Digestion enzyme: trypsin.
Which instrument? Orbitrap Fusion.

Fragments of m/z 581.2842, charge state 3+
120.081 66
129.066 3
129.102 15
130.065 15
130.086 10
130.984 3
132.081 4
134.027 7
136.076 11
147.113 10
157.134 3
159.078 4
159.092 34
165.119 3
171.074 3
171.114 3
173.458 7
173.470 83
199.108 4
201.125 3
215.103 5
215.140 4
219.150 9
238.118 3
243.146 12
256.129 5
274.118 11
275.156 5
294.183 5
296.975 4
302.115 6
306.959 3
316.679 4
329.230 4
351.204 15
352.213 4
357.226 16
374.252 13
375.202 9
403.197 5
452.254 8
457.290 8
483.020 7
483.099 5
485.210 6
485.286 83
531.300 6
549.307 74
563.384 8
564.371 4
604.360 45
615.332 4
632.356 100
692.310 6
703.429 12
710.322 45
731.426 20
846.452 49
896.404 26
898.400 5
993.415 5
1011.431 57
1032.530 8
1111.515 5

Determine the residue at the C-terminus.
It is lysine (K).

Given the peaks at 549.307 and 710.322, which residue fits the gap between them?
Gap of 161.015 observed, consistent with residue mass 161.015 for cysteine (C) with carboxymethylation.

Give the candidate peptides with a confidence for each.
RSIQFVDWC[Carboxymethyl]PTGFK (near certain)

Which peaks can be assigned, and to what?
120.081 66 F immonium
129.066 3 none
129.102 15 y1-H2O
130.065 15 none
130.086 10 y1-NH3
130.984 3 none
132.081 4 none
134.027 7 none
136.076 11 none
147.113 10 y1
157.134 3 none
159.078 4 int TG
159.092 34 W immonium
165.119 3 none
171.074 3 none
171.114 3 int PT-CO
173.458 7 none
173.470 83 none
199.108 4 int PT
201.125 3 int SI
215.103 5 int VD
215.140 4 none
219.150 9 none
238.118 3 int PTG-H2O
243.146 12 b4 2+
256.129 5 int PTG
274.118 11 int DW-CO
275.156 5 y5 2+
294.183 5 y2
296.975 4 none
302.115 6 int DW
306.959 3 none
316.679 4 b5 2+
329.230 4 a3
351.204 15 y3
352.213 4 none
357.226 16 b3
374.252 13 none
375.202 9 int QFV
403.197 5 int PTGF
452.254 8 y4
457.290 8 a4
483.020 7 none
483.099 5 none
485.210 6 none
485.286 83 b4
531.300 6 y5-H2O
549.307 74 y5
563.384 8 none
564.371 4 none
604.360 45 a5
615.332 4 b5-NH3
632.356 100 b5
692.310 6 y6-H2O
703.429 12 a6
710.322 45 y6
731.426 20 b6
846.452 49 b7
896.404 26 y7
898.400 5 none
993.415 5 y8-H2O
1011.431 57 y8
1032.530 8 b8
1111.515 5 none